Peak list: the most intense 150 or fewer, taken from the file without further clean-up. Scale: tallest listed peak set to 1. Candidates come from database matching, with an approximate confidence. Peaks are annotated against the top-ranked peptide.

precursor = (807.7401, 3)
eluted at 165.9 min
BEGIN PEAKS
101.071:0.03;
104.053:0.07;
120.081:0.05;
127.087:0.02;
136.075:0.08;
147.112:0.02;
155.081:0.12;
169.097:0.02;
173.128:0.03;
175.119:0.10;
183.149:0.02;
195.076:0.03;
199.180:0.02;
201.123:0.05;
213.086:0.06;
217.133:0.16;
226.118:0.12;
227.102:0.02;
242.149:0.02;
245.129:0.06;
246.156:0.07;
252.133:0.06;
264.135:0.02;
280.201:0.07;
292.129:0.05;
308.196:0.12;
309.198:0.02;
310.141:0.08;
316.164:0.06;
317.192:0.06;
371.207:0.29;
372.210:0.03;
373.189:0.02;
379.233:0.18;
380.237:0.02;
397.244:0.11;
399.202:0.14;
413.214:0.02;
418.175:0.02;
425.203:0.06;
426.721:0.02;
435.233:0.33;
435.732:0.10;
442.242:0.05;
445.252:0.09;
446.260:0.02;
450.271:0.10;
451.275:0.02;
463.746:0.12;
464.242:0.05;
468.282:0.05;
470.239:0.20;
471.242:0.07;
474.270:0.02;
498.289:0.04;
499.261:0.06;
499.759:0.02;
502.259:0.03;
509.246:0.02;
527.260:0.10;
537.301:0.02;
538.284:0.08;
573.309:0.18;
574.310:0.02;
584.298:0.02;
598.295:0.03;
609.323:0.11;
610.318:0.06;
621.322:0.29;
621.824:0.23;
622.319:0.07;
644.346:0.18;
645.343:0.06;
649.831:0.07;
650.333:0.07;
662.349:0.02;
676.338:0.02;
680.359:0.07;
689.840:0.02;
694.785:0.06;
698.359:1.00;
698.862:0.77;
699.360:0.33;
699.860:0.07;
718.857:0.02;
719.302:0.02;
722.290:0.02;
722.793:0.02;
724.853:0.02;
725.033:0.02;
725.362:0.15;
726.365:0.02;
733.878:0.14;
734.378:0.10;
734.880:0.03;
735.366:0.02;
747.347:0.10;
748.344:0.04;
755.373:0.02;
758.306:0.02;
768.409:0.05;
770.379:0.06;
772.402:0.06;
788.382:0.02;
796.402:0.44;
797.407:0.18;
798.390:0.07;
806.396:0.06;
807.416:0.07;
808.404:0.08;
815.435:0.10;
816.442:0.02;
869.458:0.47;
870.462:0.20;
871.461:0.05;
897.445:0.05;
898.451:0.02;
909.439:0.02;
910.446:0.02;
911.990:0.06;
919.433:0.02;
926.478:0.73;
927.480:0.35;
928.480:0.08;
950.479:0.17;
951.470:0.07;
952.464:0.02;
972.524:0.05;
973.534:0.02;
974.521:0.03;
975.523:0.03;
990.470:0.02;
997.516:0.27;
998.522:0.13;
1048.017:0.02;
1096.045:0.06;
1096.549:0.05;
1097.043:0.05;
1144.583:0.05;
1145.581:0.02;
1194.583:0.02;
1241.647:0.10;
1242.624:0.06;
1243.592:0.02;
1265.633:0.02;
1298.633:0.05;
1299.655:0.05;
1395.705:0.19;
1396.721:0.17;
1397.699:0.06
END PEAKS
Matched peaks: {"175.119": "y1", "246.156": "y2", "317.192": "y3", "445.252": "y4", "573.309": "y5", "644.346": "y6", "772.402": "y7", "869.458": "y8", "435.233": "y8(2+)", "926.478": "y9", "463.746": "y9(2+)", "997.516": "y10", "499.261": "y10(2+)", "1144.583": "y11", "621.322": "y12(2+)", "649.831": "y13(2+)", "1395.705": "y14", "698.359": "y14(2+)", "733.878": "y15(2+)", "1096.045": "y23(2+)", "425.203": "b4", "538.284": "b5", "609.323": "b6", "680.359": "b7", "755.373": "y7-17", "426.721": "y8-17(2+)", "689.840": "y14-17(2+)", "725.362": "y15-17(2+)", "213.086": "b2-18", "310.141": "b3-18", "662.349": "b7-18", "127.087": "int(PG-28)", "155.081": "int(PG)", "169.097": "int(AP)", "217.133": "int(PF-28)", "226.118": "int(PQ)", "245.129": "int(PF)", "252.133": "int(PGP)", "308.196": "int(PPL)", "316.164": "int(PFA)", "373.189": "int(GPFA)", "379.233": "int(PPLA)", "399.202": "int(PGPF)", "450.271": "int(PPLAA)", "470.239": "int(PGPFA)", "527.260": "int(PGPFAG)", "537.301": "int(PPLAAS)", "598.295": "int(PFAGPQ)", "101.071": "immonium Q", "104.053": "immonium M", "120.081": "immonium F", "309.198": "int(PPL)+i", "380.237": "int(PPLA)+i", "435.732": "y8(2+)+i", "446.260": "y4+i", "451.275": "int(PPLAA)+i", "464.242": "y9(2+)+i", "471.242": "int(PGPFA)+i", "499.759": "y10(2+)+i", "574.310": "y5+i", "621.824": "y12(2+)+i", "645.343": "y6+i", "650.333": "y13(2+)+i", "698.862": "y14(2+)+i", "699.360": "y14(2+)+2i", "699.860": "y14(2+)+3i", "734.378": "y15(2+)+i", "734.880": "y15(2+)+2i", "870.462": "y8+i", "871.461": "y8+2i", "927.480": "y9+i", "928.480": "y9+2i", "998.522": "y10+i", "1096.549": "y23(2+)+i", "1097.043": "y23(2+)+2i", "1145.581": "y11+i"}
Proposed sequence: [Acetyl]-STPPLAASGMAPGPFAGPQAQQAAR (0.99)
PTMs: acetylation on the N-terminus | Formula: C105H165N31O33S | Matched intensity: 71% | Organism: Homo sapiens | Neutral mass: 2420.198 Da

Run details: organism=Homo sapiens. Sample details: material: colorectal tissue, microdissected cells (FFPE); clinical group: adenoma. Digest: trypsin. The fragments were produced by HCD.